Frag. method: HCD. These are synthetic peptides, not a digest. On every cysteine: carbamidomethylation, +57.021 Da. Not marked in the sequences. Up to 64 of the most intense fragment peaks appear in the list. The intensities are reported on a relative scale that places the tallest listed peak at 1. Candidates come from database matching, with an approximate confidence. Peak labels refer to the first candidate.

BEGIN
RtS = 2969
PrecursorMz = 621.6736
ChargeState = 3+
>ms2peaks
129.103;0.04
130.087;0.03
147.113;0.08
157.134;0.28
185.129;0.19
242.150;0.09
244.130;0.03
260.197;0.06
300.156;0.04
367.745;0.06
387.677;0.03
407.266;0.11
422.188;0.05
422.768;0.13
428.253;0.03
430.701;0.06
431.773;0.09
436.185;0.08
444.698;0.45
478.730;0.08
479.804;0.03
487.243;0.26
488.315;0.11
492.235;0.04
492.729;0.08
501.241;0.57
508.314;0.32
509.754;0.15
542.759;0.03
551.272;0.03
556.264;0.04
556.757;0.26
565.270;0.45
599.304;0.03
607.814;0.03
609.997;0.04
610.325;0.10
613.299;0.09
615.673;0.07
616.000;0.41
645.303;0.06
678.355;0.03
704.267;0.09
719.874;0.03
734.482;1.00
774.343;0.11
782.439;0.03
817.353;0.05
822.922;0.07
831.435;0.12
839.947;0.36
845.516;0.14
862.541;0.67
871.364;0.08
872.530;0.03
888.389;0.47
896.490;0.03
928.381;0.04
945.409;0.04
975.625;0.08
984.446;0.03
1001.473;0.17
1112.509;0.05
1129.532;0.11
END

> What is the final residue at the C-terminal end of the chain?
K = lysine.

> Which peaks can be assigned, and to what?
y1-H2O	129.103
y1-NH3	130.087
y1	147.113
a2	157.134
b2	185.129
int(LQ)	242.150
int(DK)	244.130
y2	260.197
b3	300.156
y6 2+	367.745
b7 2+	387.677
y3	407.266
y7-H2O 2+	422.768
b4	428.253
y7 2+	431.773
b8-NH3 2+	436.185
b8 2+	444.698
y8-NH3 2+	479.804
y8 2+	488.315
b9-H2O 2+	492.235
b9-NH3 2+	492.729
b9 2+	501.241
y4	508.314
b10-H2O 2+	556.264
b10-NH3 2+	556.757
b10 2+	565.270
b11-NH3 2+	613.299
p-H2O 3+	615.673
p-NH3 3+	616.000
b6	645.303
b12 2+	678.355
b13-H2O 2+	719.874
y6	734.482
b7	774.343
y13 2+	782.439
y14-NH3 2+	831.435
y14 2+	839.947
y7-NH3	845.516
y7	862.541
b8-NH3	871.364
b8	888.389
y15 2+	896.490
y8	975.625
b9-NH3	984.446
b9	1001.473
b10-NH3	1112.509
b10	1129.532

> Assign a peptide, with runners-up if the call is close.
ALDKGCENLQILTFLK
Conf.: confident, 99%

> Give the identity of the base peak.
Ion y6 is the peak at m/z 734.482: the last 6 residues (ILTFLK), charge 1+.

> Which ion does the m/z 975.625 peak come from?
mz=975.625; ion=y8; description=the last 8 residues (LQILTFLK), charge 1+

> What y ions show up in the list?
y1, y2, y3, y4, y6, y7, y8, y13, y14 and y15.

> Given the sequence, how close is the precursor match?
We calculate m/z 621.6730, so the error is +1.0 ppm.